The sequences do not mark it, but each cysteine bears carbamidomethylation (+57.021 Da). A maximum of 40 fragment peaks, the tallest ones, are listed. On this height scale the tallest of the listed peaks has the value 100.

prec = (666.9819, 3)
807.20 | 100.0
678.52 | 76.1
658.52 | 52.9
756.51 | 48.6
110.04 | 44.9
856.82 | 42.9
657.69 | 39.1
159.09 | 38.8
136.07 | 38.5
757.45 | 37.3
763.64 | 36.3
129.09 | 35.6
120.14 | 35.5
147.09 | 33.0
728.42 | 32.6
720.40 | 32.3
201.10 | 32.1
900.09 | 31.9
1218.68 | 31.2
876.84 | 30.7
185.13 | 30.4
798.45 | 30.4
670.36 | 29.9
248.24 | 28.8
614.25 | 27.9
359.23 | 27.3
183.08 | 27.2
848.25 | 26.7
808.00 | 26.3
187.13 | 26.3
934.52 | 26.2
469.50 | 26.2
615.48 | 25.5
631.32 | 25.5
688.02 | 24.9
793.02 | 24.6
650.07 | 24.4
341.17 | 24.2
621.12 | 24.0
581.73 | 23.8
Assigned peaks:
- y1 +K, 147.09
- y2 +T, 248.24
- y6, 756.51
- y10, 1218.68
- y11++ +H, 678.52
- y13++ +AV, 763.64
- y14++ +S, 807.20
- y15++ +V, 856.82
- y16++ +S, 900.09
- b2 +EA, 201.10
- b16++, 876.84
- y1-H2O, 129.09
- b2-H2O, 183.08
- y3-H2O or a4, 359.23
- imm. H, 110.04
- imm. F, 120.14
- imm. Y, 136.07
Rank 1: EASVSAVHSDFISYEETK 99%
Modifications: none; Molecular formula: C87H131N21O33; Theoretical neutral mass: 1997.9218 Da; Mass error: +1.0 ppm; Backbone bonds with an ion: 9 of 17; Protein: Uncharacterized protein (TGME49_232560, S8GK29); Protein positions: 113-130; Taxon: Toxoplasma gondii; Observed mass: 1997.924 Da; Residues the ladder does not order: E1-A2, A6-V7, S9-I12, S13-E16

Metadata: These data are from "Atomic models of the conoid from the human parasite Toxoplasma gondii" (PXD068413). The sample material stems from Toxoplasma gondii. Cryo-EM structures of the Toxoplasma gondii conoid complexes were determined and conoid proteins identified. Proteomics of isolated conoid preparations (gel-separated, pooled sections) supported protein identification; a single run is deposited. The protein sample was treated with trypsin for digestion. Spectra from Orbitrap Eclipse. Fragment masses are of low resolution, good to about 0.5 m/z.